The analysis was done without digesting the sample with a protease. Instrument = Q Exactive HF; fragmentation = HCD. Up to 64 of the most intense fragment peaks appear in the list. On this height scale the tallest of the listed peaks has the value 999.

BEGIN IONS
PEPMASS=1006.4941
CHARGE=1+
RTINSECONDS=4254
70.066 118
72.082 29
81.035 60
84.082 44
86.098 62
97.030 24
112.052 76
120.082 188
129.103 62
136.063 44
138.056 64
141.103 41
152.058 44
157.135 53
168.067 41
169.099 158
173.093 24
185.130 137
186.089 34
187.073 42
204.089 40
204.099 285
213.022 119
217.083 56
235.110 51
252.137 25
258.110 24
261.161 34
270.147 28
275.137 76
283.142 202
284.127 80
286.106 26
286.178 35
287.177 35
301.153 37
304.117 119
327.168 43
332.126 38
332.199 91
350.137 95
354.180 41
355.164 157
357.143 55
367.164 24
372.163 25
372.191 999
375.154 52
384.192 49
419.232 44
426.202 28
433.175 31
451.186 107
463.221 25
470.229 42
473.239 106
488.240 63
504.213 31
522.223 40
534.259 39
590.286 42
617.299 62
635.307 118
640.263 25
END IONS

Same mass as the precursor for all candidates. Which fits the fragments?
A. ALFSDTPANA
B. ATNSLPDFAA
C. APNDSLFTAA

The answer is A. b and y ions that find a matching peak: 9 for A, 1 for B and 2 for C.

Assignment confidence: 99%
Explained peaks: {"70.066": "imm. P", "86.098": "imm. L/I", "120.082": "imm. F", "141.103": "PA-CO internal", "157.135": "a2+", "169.099": "PA internal", "185.130": "b2+", "186.089": "y2-H2O+", "204.099": "y2+", "217.083": "DT internal", "235.110": "FS internal", "252.137": "TPA-H2O internal", "261.161": "LF internal", "270.147": "TPA internal", "275.137": "y3+", "283.142": "PAN internal", "286.106": "SDT-H2O internal", "304.117": "SDT internal", "332.126": "FSD-H2O internal", "332.199": "b3+", "350.137": "FSD internal", "354.180": "y4-H2O+", "372.191": "y4+", "384.192": "TPAN internal", "419.232": "b4+", "451.186": "FSDT internal", "463.221": "LFSD internal", "473.239": "y5+", "534.259": "b5+", "617.299": "b6-H2O+", "635.307": "b6+"}